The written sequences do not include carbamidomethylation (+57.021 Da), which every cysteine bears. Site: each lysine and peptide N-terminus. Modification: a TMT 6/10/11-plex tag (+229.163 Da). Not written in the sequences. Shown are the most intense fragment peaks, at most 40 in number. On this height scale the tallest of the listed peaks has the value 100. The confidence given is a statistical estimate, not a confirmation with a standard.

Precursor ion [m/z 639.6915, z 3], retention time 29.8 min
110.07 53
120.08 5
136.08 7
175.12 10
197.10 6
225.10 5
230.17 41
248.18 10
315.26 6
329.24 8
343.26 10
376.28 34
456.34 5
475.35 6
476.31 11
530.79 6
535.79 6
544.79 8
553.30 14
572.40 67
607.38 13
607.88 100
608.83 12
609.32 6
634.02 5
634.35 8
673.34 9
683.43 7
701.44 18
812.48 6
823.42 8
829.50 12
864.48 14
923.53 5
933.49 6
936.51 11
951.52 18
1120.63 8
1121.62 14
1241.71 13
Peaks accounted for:
* 110.07 = H immonium
* 120.08 = F immonium
* 136.08 = Y immonium
* 197.10 = int SH-CO
* 225.10 = int SH
* 230.17 = cleaved tag
* 329.24 = b1
* 376.28 = y1
* 475.35 = y2
* 476.31 = b2
* 535.79 = b7-H2O++
* 544.79 = b7++
* 572.40 = y3
* 608.83 = b8++
* 634.02 = parent-NH3+++
* 673.34 = b9++
* 683.43 = y4-H2O
* 701.44 = y4
* 812.48 = y5-NH3
* 829.50 = y5
* 864.48 = b5
* 923.53 = a6
* 951.52 = b6
Possible sequences:
#1 VFYPQSHQEPVK, probability 0.99
PTMs: only the fixed ones; Molecular formula: C84[13C]8H139N19[15N]2O23; Precursor error: -1.8 ppm; Intensity explained: 59%; From protein: Ataxin 1 like (Atxn1l, D3ZBC4); Residues whose order the peaks leave open: Y3-Q5

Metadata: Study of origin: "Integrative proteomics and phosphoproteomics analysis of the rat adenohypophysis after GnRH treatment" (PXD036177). Species: Rattus norvegicus. Conditions of this sample: material: adenohypophysis; multiplexed conditions: negative control and GnRH (gonadorelin) treated. Digest: trypsin. Run on Q Exactive HF, fragmented with HCD.